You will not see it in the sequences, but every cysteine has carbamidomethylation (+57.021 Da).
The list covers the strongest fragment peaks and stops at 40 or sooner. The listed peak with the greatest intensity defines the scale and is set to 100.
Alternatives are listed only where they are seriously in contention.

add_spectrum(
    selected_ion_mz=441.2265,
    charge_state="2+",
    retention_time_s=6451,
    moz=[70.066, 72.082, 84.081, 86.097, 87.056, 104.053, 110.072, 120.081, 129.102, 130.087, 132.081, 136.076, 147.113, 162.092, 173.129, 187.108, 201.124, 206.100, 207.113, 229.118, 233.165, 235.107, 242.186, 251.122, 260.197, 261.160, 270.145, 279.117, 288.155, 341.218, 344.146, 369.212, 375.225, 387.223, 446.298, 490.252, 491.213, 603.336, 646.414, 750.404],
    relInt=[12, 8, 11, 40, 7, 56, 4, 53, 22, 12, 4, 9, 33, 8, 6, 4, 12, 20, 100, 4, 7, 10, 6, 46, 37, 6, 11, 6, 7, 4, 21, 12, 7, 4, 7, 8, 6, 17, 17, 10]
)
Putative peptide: MFLDDLK (99%)
Elemental formula: C40H64N8O12S; Mass error: +2.3 ppm; Matched intensity: 62%; Bond coverage: 6 of 6; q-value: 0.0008; Source protein: MARVEL domain-containing protein (clc-15, Q1ZXT9); Location: 1-7; Taxon: Caenorhabditis elegans; Measured neutral mass: 880.438 Da; Stretches of unproven order: none
Identified fragments: Imm-K-NH3 at 84.081 | Imm-L/I at 86.097 | Imm-M at 104.053 | Imm-F at 120.081 | y1-H2O at 129.102 | y1-NH3 at 130.087 | y1 at 147.113 | int(LD-CO) at 201.124 | int(LD) at 229.118 | int(FL-CO) at 233.165 | y2-H2O at 242.186 | a2 at 251.122 | y2 at 260.197 | int(FL) at 261.160 | b2 at 279.117 | int(LDD) at 344.146 | y3 at 375.225 | y4 at 490.252 | int(FLDD) at 491.213 | y5 at 603.336 | y6 at 750.404

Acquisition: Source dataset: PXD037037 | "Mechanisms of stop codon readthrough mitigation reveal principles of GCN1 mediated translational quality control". The study covers Caenorhabditis elegans and Homo sapiens. Peptides were produced with trypsin as the protease. Measured on Q Exactive HF (HCD).